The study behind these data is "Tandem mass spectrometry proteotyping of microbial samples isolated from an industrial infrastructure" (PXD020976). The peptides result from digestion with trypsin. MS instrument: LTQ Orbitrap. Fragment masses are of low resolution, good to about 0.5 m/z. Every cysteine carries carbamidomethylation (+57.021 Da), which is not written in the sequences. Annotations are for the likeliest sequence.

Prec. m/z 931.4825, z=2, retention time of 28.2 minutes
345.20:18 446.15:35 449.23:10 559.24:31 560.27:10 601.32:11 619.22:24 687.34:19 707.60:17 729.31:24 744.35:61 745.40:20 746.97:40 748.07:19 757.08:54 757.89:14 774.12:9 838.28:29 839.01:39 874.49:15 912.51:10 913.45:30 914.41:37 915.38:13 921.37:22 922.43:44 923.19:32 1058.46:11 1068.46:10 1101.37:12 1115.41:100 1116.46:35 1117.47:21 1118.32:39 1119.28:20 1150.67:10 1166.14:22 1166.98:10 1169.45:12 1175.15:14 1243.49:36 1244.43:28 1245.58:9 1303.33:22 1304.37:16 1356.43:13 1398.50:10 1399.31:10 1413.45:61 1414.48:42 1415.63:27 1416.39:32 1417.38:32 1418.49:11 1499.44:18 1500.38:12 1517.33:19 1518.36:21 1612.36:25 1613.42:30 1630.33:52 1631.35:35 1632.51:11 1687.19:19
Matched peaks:
345.20,y3 +LGR
446.15,y4 +T
559.24,y5 +L
687.34,y6 +Q
744.35,y7 +G
1058.46,y9 +QW
1115.41,y10 +G
1243.49,y11 +Q
1356.43,y12 +L
1413.45,y13 +G
707.60,y13 2+
757.08,y14 2+ +V
838.28,y15 2+ +Y
449.23,b4
619.22,b6 +GL
746.97,b7 +Q
1118.32,b10 +GQW
1175.15,b11 +G
1303.33,b12 +Q
1416.39,b13 +L
1517.33,b14 +T
729.31,b7-H2O
1101.37,b10-NH3
1398.50,b13-H2O
1499.44,b14-H2O
922.43,p-H2O 2+
560.27,y5 isotope
745.40,y7 isotope
748.07,b7 isotope
1116.46,y10 isotope
1119.28,b10 isotope
1244.43,y11 isotope
1304.37,b12 isotope
1414.48,y13 isotope
1417.38,b13 isotope
1500.38,b14-H2O isotope
1518.36,b14 isotope
Proposed sequence: N[+0.9840]AYVGLQGQWGQLTLGR, high, 90%
PTMs: deamidation on N1
Formula: C83H128N24O25
Theoretical neutral mass: 1860.9482 Da
Intensity explained: 66%
Backbone bonds with an ion: 12 of 16
Order not shown by the fragments: N1-A2, Q9-W10, L15-R17